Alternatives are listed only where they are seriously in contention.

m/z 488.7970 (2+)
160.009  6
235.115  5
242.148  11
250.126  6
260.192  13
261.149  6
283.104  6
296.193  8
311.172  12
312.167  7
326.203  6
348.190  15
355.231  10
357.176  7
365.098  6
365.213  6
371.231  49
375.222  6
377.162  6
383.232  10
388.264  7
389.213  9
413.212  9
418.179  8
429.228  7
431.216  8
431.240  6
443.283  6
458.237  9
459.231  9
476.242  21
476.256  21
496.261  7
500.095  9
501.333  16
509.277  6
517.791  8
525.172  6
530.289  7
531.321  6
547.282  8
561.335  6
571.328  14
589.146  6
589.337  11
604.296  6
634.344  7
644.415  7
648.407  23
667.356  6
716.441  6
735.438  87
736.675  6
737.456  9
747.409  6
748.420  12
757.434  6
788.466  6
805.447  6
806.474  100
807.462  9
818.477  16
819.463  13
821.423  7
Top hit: (cam)-IASFLQLK (90%)
Elemental formula: C46H77N11O12
Precursor mass error: +4.2 ppm
Share of listed intensity explained: 52%
Bonds covered: 6 of 7
Protein match: Probable helicase with zinc finger domain (HELZ, P42694)
Location: 64-71
Organism: Homo sapiens
Explained peaks:
* 242.15 = b2
* 260.19 = y2
* 311.17 = b3-H2O
* 348.19 = SFL internal
* 355.23 = LQL internal
* 371.23 = y3-NH3
* 458.24 = b4-H2O
* 476.26 = b4
* 501.33 = y4
* 561.34 = a5
* 571.33 = b5-H2O
* 589.34 = b5
* 648.41 = y5
* 735.44 = y6
* 788.47 = y7-H2O
* 806.47 = y7

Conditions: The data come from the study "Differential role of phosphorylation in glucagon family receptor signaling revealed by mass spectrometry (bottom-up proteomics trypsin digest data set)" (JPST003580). Sample species: Homo sapiens. The sample: strain: FreeStyle 293-F; material: cells; treatment: biotinylated GCGR agonist; dose: 1 µM; time: 10 min. For digestion, trypsin was used.